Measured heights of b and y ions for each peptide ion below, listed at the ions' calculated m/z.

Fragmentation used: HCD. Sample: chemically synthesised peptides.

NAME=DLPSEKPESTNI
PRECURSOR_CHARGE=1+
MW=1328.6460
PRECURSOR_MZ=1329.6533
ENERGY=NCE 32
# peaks
229.118 [9] (b2+)
246.145 [5] (y2+)
326.171 [11] (b3+)
347.193 [2] (y3+)
413.203 [5] (b4+)
434.225 [5] (y4+)
542.246 [14] (b5+)
660.320 [100] (y6+)
670.341 [6] (b6+)
767.393 [6] (b7+)
788.415 [39] (y7+)
896.436 [10] (b8+)
917.457 [7] (y8+)
983.468 [5] (b9+)
1004.490 [3] (y9+)
1084.516 [12] (b10+)
1101.542 [43] (y10+)
1198.559 [6] (b11+)
1214.626 [15] (y11+)

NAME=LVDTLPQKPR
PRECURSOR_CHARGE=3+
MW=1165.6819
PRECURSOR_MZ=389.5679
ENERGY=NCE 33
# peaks
175.119 [5] (y1+)
213.160 [4] (b2+)
272.172 [9] (y2+)
313.193 [42] (y5++)
369.735 [5] (y6++)
400.267 [8] (y3+)
420.259 [1] (y7++)
477.772 [5] (y8++)
527.306 [2] (y9++)
528.325 [11] (y4+)
625.378 [100] (y5+)
738.462 [8] (y6+)
839.510 [5] (y7+)
954.537 [3] (y8+)

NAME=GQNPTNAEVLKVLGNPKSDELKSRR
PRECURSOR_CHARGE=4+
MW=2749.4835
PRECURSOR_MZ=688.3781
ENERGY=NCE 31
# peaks
175.119 [16] (y1+)
186.087 [74] (b2+)
300.130 [17] (b3+)
330.219 [3] (y5++)
394.741 [9] (y6++)
498.231 [1] (b5+)
576.336 [4] (y15+++)
608.344 [6] (y10++)
647.053 [1] (y17+++)
665.365 [6] (y11++)
690.067 [6] (y18+++)
693.876 [24] (y12++)
713.746 [6] (y19+++)
750.418 [20] (y13++)
751.761 [14] (y20+++)
785.443 [20] (y21+++)
788.474 [3] (y6+)
799.952 [26] (y14++)
817.794 [100] (y22+++)
855.808 [31] (y23+++)
859.465 [4] (b24+++)
864.000 [14] (y15++)
920.542 [14] (y16++)
970.076 [10] (y17++)
1034.597 [7] (y18++)
1070.116 [6] (y19++)
1127.137 [6] (y20++)
1177.661 [4] (y21++)

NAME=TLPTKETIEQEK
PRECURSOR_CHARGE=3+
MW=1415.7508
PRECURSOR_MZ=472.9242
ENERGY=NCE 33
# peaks
147.113 [79] (y1+)
215.139 [58] (b2+)
276.155 [19] (y2+)
404.214 [26] (y3+)
502.767 [46] (y8++)
533.257 [57] (y4+)
553.290 [38] (y9++)
571.309 [3] (b10++)
601.817 [100] (y10++)
646.341 [32] (y5+)
658.359 [4] (y11++)
670.377 [10] (b6+)
747.388 [70] (y6+)
876.431 [87] (y7+)
1004.526 [52] (y8+)
1105.573 [33] (y9+)

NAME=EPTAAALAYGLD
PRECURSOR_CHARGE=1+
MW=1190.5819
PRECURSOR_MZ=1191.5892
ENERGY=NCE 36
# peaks
227.103 [13] (b2+)
247.129 [10] (y2+)
304.150 [7] (y3+)
328.150 [10] (b3+)
399.187 [27] (b4+)
470.225 [63] (b5+)
541.262 [100] (b6+)
654.346 [30] (b7+)
725.383 [10] (b8+)

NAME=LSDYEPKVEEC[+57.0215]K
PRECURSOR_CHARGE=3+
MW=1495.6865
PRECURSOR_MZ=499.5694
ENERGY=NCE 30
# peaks
147.113 [5] (y1+)
201.123 [10] (b2+)
307.143 [15] (y2+)
316.150 [2] (b3+)
436.186 [3] (y3+)
445.226 [31] (y7++)
509.747 [2] (y8++)
565.229 [5] (y4+)
591.279 [24] (y9++)
648.792 [33] (y10++)
664.297 [9] (y5+)
692.308 [100] (y11++)
792.392 [4] (y6+)
889.445 [50] (y7+)
1018.487 [5] (y8+)
1181.551 [2] (y9+)

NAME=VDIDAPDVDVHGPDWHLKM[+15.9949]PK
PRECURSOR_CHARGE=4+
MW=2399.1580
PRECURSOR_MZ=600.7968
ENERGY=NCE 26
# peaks
215.103 [28] (b2+)
244.166 [2] (y2+)
328.187 [4] (b3+)
385.223 [1] (y6++)
391.201 [1] (y3+)
443.214 [5] (b4+)
454.564 [1] (y11+++)
478.263 [20] (y7++)
487.587 [3] (y12+++)
514.251 [4] (b5+)
519.296 [2] (y4+)
558.952 [5] (y14+++)
584.303 [2] (y9++)
597.294 [3] (y15+++)
612.813 [9] (y10++)
629.645 [100] (y16+++)
632.380 [3] (y5+)
653.324 [39] (y17+++)
681.343 [10] (y11++)
691.667 [28] (y18+++)
726.330 [1] (b7+)
729.362 [15] (y19+++)
730.877 [7] (y12++)
767.704 [4] (y20+++)
788.390 [9] (y13++)
837.925 [6] (y14++)
895.438 [8] (y15++)
943.965 [40] (y16++)
955.518 [1] (y7+)
979.483 [8] (y17++)
1005.489 [1] (b18++)
1036.997 [15] (y18++)
1224.619 [1] (y10+)

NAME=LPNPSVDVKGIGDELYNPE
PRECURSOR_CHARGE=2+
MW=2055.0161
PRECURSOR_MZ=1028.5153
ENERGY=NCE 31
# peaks
148.060 [2] (y1+)
211.144 [7] (b2+)
245.113 [100] (y2+)
325.187 [13] (b3+)
359.156 [17] (y3+)
509.272 [3] (b5+)
608.340 [6] (b6+)
646.846 [1] (b13++)
711.367 [3] (b14++)
723.367 [9] (b7+)
767.909 [4] (b15++)
822.436 [6] (b8+)
849.441 [2] (b16++)
906.462 [8] (b17++)
950.531 [4] (b9+)
1007.552 [3] (b10+)
1120.636 [4] (b11+)
1234.595 [2] (y11+)
1292.684 [2] (b13+)
1333.663 [2] (y12+)
1421.727 [2] (b14+)
1448.690 [1] (y13+)
1534.811 [2] (b15+)
1697.875 [2] (b16+)
1731.844 [1] (y16+)
1811.917 [3] (b17+)

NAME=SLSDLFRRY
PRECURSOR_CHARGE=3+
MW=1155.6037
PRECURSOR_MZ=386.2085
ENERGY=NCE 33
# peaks
182.081 [1] (y1+)
201.123 [10] (b2+)
338.182 [4] (y2+)
377.722 [56] (y5++)
435.235 [5] (y6++)
478.751 [100] (y7++)
535.293 [15] (y8++)